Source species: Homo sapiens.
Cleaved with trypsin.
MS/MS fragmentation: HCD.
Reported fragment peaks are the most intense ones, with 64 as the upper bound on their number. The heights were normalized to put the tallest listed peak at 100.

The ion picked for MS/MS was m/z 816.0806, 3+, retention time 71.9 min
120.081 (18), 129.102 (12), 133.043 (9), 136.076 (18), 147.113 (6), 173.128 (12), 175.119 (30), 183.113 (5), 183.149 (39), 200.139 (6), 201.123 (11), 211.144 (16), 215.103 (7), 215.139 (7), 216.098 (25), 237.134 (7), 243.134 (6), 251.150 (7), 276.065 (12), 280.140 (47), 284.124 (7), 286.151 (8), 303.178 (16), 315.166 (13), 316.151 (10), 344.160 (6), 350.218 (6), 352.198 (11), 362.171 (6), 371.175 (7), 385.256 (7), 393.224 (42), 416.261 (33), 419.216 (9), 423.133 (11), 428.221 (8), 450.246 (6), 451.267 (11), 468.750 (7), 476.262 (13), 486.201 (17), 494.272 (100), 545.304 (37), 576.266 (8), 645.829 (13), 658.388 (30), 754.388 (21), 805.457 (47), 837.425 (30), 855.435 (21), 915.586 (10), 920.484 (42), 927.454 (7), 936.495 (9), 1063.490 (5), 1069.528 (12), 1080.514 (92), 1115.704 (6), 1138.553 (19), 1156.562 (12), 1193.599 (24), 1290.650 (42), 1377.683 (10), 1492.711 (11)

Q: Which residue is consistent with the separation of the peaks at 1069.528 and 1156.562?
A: With a residue mass of 87.032, serine (S) matches the gap of 87.034.

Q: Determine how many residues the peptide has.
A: 20 residues in total.

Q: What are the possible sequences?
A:
1. [Carbamyl]-VHLTPYTVDSPIC[Carbamidomethyl]DFLELQR (very high, 99%)

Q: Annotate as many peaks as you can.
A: {"175.119": "y1", "303.178": "y2", "416.261": "y3", "545.304": "y4", "658.388": "y5", "805.457": "y6", "920.484": "y7", "1080.514": "y8", "1193.599": "y9", "1290.650": "y10", "645.829": "y10++", "1377.683": "y11", "1492.711": "y12", "280.140": "b2", "393.224": "b3", "494.272": "b4", "754.388": "b6", "855.435": "b7", "428.221": "b7++", "1069.528": "b9", "1156.562": "b10", "286.151": "y2-NH3", "1063.490": "y8-NH3", "476.262": "b4-H2O", "837.425": "b7-H2O", "419.216": "b7-H2O++", "936.495": "b8-H2O", "468.750": "b8-H2O++", "1138.553": "b10-H2O", "173.128": "internal TV-CO", "183.113": "internal TV-H2O", "183.149": "internal PI-CO", "201.123": "internal TV", "211.144": "internal PI", "215.103": "internal VD", "215.139": "internal LT", "243.134": "internal LE", "251.150": "internal HL", "276.065": "internal C[Carbamidomethyl]D", "316.151": "internal TVD", "344.160": "internal TPY-H2O", "352.198": "internal HLT", "362.171": "internal TPY", "371.175": "internal PIC[Carbamidomethyl]", "423.133": "internal C[Carbamidomethyl]DF", "486.201": "internal PIC[Carbamidomethyl]D", "576.266": "internal PYTVD", "120.081": "immonium F", "133.043": "immonium C(cam)", "136.076": "immonium Y"}